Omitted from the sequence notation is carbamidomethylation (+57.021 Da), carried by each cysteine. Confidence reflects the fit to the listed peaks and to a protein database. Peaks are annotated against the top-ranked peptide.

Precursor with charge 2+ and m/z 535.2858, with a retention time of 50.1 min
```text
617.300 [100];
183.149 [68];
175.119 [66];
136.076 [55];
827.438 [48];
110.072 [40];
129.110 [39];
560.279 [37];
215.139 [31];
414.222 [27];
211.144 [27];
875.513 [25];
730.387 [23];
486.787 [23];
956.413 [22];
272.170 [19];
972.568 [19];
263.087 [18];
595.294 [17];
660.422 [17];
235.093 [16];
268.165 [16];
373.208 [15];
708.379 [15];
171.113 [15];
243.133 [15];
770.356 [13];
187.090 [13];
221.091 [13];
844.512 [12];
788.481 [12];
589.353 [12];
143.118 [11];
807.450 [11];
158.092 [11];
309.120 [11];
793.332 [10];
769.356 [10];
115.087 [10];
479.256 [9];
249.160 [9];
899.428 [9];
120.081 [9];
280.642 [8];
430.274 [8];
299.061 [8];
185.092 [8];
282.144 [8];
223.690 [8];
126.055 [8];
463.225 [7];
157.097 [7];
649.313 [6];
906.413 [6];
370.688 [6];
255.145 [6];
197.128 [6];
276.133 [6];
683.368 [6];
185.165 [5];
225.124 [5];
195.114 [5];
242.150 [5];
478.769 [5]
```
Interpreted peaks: 175.12 = y1, 463.23 = y5, 560.28 = y6, 280.64 = y6²⁺, 617.30 = y7, 730.39 = y8, 827.44 = y9, 414.22 = y9²⁺, 243.13 = b2, 158.09 = y1-NH3, 225.12 = b2-H2O, 215.14 = a2, 268.17 = int PLG
Matches:
1. LEPLGPGSSGR [0.99]
Calculated mass: 1068.5564 Da | Mass error: +0.6 ppm | Intensity explained: 35% | Bond coverage: 6 of 10 | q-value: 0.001 | Source protein: Protein bassoon (BSN, Q9UPA5) | Residues: 3254-3264 | Species: Homo sapiens | Observed mass: 1068.557 Da

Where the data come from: organism=Homo sapiens. The sample: material: brain tissue, entorhinal cortex; clinical group: Alzheimer's disease (Braak stage III-IV); extract: NAS-d3 chemical acetylation, unenriched peptides (global proteome and acetylome). The proteins underwent trypsin digestion. Acquisition details: instrument Q Exactive HF, fragmentation HCD.